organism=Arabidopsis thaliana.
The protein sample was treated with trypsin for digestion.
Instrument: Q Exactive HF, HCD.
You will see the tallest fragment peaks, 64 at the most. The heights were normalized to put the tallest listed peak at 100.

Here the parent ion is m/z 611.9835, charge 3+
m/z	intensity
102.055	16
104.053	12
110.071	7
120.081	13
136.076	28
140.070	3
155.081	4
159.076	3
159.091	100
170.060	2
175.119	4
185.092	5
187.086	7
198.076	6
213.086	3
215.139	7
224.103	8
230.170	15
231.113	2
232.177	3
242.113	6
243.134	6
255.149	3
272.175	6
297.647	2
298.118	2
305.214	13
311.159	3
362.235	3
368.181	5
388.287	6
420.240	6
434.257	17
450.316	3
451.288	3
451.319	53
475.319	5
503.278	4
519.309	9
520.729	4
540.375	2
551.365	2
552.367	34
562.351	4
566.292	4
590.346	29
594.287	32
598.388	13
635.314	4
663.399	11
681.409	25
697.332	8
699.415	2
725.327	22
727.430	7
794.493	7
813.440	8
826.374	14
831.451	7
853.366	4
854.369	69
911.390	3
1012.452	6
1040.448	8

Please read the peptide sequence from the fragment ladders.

The precursor is at m/z 611.9835, its charge is 3+, and its neutral mass is 1832.929 Da.

We read the y series from the C-terminus, starting from water plus a proton (19.018):
y1 451.319: +432.301 = K(+304.21)
y2 552.367: +101.048 = T
y3 681.409: +129.042 = E
y4 794.493: +113.084 = L/I
Remainder from the last y ion to MH+: 1039.44 = an unread stretch

b ions read from the N-terminal end; the starting point is a proton (1.007):
b1 434.257: +433.250 = E with the terminal +304.21
b2 594.287: +160.030 = C(+57.02)
b3 725.327: +131.040 = M
b4 854.369: +129.042 = E
b5 1040.448: +186.079 = W

Peptide match (+304.21)-EC(+57.02)MEWLETK(+304.21); calc. mass 1832.930 Da. Telling L from I takes more than these masses.

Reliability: 99%
Labelled peaks: imm(E) (102.055), imm(M) (104.053), imm(W) (159.091), int(LE-CO) (215.139), int(LE) (243.134), cleaved tag (305.214), b1 (434.257), y1 (451.319), y2 (552.367), a2 (566.292), b2 (594.287), y3-H2O (663.399), y3 (681.409), a3 (697.332), b3 (725.327), y4 (794.493), a4 (826.374), b4 (854.369), a5 (1012.452), b5 (1040.448)